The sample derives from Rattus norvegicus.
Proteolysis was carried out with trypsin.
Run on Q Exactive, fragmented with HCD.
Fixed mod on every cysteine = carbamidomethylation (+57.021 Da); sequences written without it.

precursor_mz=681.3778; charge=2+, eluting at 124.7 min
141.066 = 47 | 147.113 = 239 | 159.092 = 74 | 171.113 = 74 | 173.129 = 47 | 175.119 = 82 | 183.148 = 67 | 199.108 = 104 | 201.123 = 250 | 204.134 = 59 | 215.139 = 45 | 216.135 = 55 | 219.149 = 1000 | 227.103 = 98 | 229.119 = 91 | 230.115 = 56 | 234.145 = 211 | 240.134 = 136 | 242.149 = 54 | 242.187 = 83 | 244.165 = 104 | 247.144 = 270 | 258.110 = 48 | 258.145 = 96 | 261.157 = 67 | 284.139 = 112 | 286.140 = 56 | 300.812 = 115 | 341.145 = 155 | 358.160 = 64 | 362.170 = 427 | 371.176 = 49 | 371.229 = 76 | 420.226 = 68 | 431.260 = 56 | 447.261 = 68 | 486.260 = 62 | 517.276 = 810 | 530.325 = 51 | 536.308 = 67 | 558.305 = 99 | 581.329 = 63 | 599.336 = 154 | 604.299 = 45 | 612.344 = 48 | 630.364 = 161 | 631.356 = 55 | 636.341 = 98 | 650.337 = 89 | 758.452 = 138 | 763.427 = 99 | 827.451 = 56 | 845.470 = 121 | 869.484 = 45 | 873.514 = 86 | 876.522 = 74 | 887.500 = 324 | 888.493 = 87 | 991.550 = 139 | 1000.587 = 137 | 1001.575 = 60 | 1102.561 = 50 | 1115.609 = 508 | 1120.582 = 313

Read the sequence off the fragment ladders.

The precursor m/z of 681.3778 at charge 2+ translates to a neutral mass of 1360.741 Da.

We read the y series from the C-terminus, starting from water plus a proton (19.018):
y1 147.113: +128.095 = K
y2 234.145: +87.032 = S
y3 420.226: +186.081 = W
y4 517.276: +97.050 = P
y5 630.364: +113.088 = L/I
y6 758.452: +128.088 = K
y7 887.500: +129.048 = E
y8 1000.587: +113.087 = L/I
y9 1115.609: +115.022 = D
MH+ - last y ion: 246.14 = possibly F + V (order not shown)

The b series is read from the N-terminus and starts from a proton (1.007):
b2 247.144: +246.137 = possibly F + V (order not shown)
b3 362.170: +115.026 = D
b5 604.299: +242.129 = possibly E + L/I, or K + N (order not shown)
b7 845.470: +241.171 = possibly K + L/I (order not shown)

These steps get as far as <246.137>DLEKLPWSK, leaving the gaps open. Each L may be isoleucine.

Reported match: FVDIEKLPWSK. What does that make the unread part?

- FV: calculated 246.137, observed 246.137
Its calculated mass is 1360.739 Da, and the precursor gives 1360.741.

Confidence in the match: very strong
What each peak is: [(147.113, "y1"), (159.092, "imm(W)"), (201.123, "int(DI-28)"), (216.135, "y2-18"), (219.149, "a2"), (229.119, "int(DI)"), (234.145, "y2"), (240.134, "int(EK-18)"), (242.187, "int(KL)"), (247.144, "b2"), (258.145, "int(EK)"), (284.139, "int(PW)"), (358.160, "int(DIE)"), (362.170, "b3"), (371.229, "int(IEK)"), (420.226, "y3"), (517.276, "y4"), (558.305, "y9^2"), (599.336, "y10-17^2"), (604.299, "b5"), (612.344, "y5-18"), (630.364, "y5"), (758.452, "y6"), (845.470, "b7"), (869.484, "y7-18"), (887.500, "y7"), (1000.587, "y8"), (1115.609, "y9")]